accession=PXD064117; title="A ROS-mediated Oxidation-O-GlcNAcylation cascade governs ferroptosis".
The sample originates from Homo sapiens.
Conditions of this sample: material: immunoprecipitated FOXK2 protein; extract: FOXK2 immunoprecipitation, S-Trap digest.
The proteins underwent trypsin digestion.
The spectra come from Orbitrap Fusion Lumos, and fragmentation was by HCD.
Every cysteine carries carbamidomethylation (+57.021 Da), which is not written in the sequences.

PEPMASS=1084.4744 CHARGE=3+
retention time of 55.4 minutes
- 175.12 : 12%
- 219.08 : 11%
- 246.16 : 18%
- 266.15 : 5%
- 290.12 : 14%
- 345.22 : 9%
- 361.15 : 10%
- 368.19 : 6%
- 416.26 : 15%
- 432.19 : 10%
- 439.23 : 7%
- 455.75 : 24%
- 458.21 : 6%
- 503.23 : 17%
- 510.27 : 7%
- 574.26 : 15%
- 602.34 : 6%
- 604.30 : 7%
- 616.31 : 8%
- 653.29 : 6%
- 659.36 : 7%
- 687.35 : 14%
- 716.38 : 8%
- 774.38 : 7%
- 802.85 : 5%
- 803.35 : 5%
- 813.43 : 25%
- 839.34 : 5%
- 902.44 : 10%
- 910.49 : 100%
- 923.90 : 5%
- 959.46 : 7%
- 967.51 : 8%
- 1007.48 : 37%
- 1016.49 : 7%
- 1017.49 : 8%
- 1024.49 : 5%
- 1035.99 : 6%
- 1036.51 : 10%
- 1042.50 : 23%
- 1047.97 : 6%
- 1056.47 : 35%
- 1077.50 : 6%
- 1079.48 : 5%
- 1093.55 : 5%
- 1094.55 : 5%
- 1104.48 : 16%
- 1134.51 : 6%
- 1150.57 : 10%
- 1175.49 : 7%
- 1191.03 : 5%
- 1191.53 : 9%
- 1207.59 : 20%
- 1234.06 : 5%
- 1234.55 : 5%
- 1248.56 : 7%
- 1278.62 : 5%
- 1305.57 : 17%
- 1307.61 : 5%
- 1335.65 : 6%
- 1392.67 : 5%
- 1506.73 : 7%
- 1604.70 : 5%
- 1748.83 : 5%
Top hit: M(+15.99)AAAAAALSGAGT(+79.97)PPAGGGAGGGGAGGGGS(+79.97)PPGGWAVAR (prob. 98%)
Modified residues: oxidation on M1, phosphorylation on T13 and phosphorylation on S30
Theoretical neutral mass: 3250.4016 Da
Precursor mass error: -0.1 ppm
Organism: Homo sapiens
Residues whose order the peaks leave open: M1-A2, G10-A11, P14-A16, G17-A20, G21-A25
Fragment annotation:
m/z 175.12: y1
m/z 219.08: b2
m/z 246.16: y2
m/z 266.15: internal PPA
m/z 290.12: b3
m/z 345.22: y3
m/z 361.15: b4
m/z 368.19: b5-CH4SO
m/z 416.26: y4
m/z 432.19: b5
m/z 439.23: b6-CH4SO
m/z 455.75: y9(2+)
m/z 503.23: b6
m/z 510.27: b7-CH4SO
m/z 574.26: b7
m/z 602.34: y5
m/z 604.30: y14-H3PO4(2+)
m/z 653.29: y14(2+)
m/z 659.36: y6
m/z 687.35: b8
m/z 716.38: y7
m/z 774.38: b9
m/z 802.85: y19(2+)
m/z 803.35: y19(2+) iso1
m/z 813.43: y8
m/z 902.44: b11
m/z 910.49: y9
m/z 923.90: y23(2+)
m/z 959.46: b12
m/z 1007.48: y26-H3PO4(2+)
m/z 1042.50: b13-H3PO4
m/z 1056.47: y26(2+)
m/z 1077.50: y10
m/z 1093.55: y12-H3PO4
m/z 1094.55: y12-H3PO4 iso1
m/z 1134.51: y11
m/z 1150.57: y13-H3PO4
m/z 1175.49: y28(2+)
m/z 1191.53: y12
m/z 1207.59: y14-H3PO4
m/z 1248.56: y13
m/z 1278.62: y15-H3PO4
m/z 1305.57: y14
m/z 1335.65: y16-H3PO4
m/z 1392.67: y17-H3PO4
m/z 1506.73: y19-H3PO4
m/z 1604.70: y19
m/z 1748.83: y23-H3PO4